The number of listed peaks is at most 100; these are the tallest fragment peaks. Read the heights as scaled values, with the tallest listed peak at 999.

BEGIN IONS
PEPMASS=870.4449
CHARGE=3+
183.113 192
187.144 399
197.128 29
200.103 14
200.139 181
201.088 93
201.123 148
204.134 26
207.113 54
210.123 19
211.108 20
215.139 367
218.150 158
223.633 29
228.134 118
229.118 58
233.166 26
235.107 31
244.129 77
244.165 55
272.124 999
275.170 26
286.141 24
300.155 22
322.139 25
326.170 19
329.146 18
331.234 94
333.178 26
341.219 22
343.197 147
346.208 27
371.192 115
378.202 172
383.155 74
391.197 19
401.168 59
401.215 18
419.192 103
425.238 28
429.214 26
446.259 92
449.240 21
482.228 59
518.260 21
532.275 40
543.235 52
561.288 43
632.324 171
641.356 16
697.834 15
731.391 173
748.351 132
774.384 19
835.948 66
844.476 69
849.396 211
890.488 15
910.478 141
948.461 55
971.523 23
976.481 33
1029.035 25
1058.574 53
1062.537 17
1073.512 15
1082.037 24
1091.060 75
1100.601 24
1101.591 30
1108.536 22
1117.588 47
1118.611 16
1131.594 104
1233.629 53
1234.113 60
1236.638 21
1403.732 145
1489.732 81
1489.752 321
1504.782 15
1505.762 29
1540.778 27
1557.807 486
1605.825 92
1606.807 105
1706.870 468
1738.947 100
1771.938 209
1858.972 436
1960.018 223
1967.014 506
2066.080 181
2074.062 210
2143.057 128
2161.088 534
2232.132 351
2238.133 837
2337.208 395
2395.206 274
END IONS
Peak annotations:
401.215,y(3)
1131.594,y(10)
1557.807,y(14)
835.948,y(15)²⁺
1771.938,y(16)
1858.972,y(17)
1960.018,y(18)
2074.062,y(19)
2161.088,y(20)
2232.132,y(21)
2395.206,y(22)
215.139,b(2)
378.202,b(3)
449.240,b(4)
1540.778,y(14)-NH3
197.128,b(2)-H2O
518.260,b(5)-H2O
187.144,a(2)
322.139,int. YAS
Ranking:
* TLYASNTSTLPITDMAALTSRPER 90%
Calculated mass: 2608.3167 Da; Bond coverage: 11 of 23; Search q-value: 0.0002; Source protein: Hydroxyacyl-CoA dehydrogenase (NVIE_010920, A0A060HP25); Location: 115-138; Species: Nitrososphaera viennensis; Precursor neutral mass: 2608.313 Da; Residues the ladder does not order: T1-L2, P11-D14, M15-R21, P22-R24
Likely also present: AAEVGDVFITTTGC(+57.02)KDVIVADDIAK [z=3] - y(2) 218.150, b(3) 272.124, y(3) 331.234, b(4) 371.192, y(4) 446.259, y(5) 561.288, y(6) 632.324, y(7) 731.391, y(8) 844.476, y(10) 1058.574, y(15) 1605.825, y(16) 1706.870, y(18) 1967.014, y(19) 2066.080, y(21) 2238.133, y(22) 2337.208

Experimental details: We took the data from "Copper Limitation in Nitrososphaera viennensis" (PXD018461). Species sampled: Nitrososphaera viennensis EN76. Sample conditions: strain: EN76; material: cells; treatment: copper limitation (TETA chelator); time: 13 days; extract: TRIzol protein extract. The digest was prepared with trypsin. The data come from Q Exactive Plus. Where isotope peaks gave a fragment's charge, it was converted to its singly charged m/z.